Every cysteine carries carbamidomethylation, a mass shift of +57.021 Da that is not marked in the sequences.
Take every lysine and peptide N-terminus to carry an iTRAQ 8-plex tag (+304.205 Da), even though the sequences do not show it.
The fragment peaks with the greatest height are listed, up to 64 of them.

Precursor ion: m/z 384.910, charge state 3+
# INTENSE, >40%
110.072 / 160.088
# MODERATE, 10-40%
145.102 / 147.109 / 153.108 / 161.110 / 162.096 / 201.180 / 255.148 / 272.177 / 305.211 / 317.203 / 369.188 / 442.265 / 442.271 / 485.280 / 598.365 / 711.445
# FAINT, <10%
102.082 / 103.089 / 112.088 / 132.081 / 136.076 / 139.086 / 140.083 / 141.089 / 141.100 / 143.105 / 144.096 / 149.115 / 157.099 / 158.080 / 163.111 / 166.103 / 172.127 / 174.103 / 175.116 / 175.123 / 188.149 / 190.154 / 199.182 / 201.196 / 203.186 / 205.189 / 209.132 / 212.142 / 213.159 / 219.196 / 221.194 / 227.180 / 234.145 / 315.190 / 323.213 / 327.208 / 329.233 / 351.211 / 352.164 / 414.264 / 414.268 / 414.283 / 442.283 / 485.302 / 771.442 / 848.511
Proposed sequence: HLLVNPR
Match probability: 99%
Runners-up: none in contention
Modified residues: only the fixed ones
Chemical formula: C45[13C]7H89N16[15N]O12
Monoisotopic mass: 1151.7082 Da
Explained intensity: 30%
Protein: Actin-related protein 10 (Actr10, Q9QZB7)
Location: 79-85
Peaks accounted for: imm. H at 110.072; y_1 at 175.116; y_2-NH3 at 255.148; tag ion at 305.211; y_3-NH3 at 369.188; a_1 at 414.268; b_1 at 442.271; y_4 at 485.280; y_5 at 598.365; y_6 at 711.445

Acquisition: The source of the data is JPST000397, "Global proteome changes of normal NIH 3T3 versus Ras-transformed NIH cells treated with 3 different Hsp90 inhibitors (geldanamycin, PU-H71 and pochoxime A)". Origin (species): Mus musculus. Cell pellets after 24 h inhibitor or DMSO treatment; tryptic digestion, iTRAQ 8-plex labelling, peptide fractionation, LC-MS/MS on TripleTOF 5600, quantification with ProteinPilot. Sample details: material: cultured fibroblast cells; time: 24 h treatment; medium: DMEM with 10% fetal bovine serum; mixed in run: normal NIH-3T3 and Ras-transformed NIH-3T3 cells treated with vehicle (DMSO), geldanamycin, PU-H71 or pochoxime A. The proteins underwent trypsin digestion. MS/MS acquired on TripleTOF 5600.